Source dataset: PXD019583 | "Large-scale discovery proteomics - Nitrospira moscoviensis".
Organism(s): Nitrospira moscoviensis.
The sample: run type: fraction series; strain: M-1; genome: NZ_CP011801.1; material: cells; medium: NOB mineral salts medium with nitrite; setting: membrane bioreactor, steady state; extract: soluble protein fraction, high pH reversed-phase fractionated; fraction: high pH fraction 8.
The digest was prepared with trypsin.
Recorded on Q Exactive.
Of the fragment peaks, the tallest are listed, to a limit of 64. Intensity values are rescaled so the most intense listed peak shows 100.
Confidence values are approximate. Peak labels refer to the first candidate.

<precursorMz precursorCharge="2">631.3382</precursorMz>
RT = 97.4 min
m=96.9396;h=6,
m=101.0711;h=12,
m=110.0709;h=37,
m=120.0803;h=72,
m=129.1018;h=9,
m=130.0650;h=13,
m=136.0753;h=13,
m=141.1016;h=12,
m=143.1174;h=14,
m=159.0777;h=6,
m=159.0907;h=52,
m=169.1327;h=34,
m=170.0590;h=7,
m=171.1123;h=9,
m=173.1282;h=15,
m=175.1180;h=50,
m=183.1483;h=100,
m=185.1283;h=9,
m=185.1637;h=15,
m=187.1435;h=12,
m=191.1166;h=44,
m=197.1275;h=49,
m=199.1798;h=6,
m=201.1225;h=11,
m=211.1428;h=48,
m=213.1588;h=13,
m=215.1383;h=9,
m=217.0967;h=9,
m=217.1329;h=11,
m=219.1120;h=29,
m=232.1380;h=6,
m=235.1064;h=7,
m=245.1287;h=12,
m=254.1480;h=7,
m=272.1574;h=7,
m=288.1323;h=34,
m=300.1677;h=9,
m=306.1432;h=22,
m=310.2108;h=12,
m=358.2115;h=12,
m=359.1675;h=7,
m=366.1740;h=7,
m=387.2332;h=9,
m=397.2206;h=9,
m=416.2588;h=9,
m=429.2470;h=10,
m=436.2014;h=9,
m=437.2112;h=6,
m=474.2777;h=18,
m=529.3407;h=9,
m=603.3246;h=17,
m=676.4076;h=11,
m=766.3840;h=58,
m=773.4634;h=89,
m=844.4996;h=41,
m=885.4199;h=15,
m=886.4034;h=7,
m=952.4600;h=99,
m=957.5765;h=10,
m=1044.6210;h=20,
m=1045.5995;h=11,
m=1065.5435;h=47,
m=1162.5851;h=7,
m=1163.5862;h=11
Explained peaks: y1 = 175.1180, y3 = 474.2777, y4 = 603.3246, y5 = 766.3840, y6 = 952.4600, y7 = 1065.5435, y8 = 1162.5851, b2 = 197.1275, b3 = 310.2108, a2 = 169.1327, internal PLW = 397.2206, immonium Y = 136.0753, immonium W = 159.0907
Top candidate: VPLWYELWR [secure, 99%]
Chemical formula: C64H88N14O13
Calculated monoisotopic mass: 1260.6655 Da
Mass error: -2.9 ppm
Intensity explained: 33%
Backbone bonds with an ion: 7 of 8
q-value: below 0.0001
Taxon: Nitrospira moscoviensis
Residues whose order the peaks leave open: L7-W8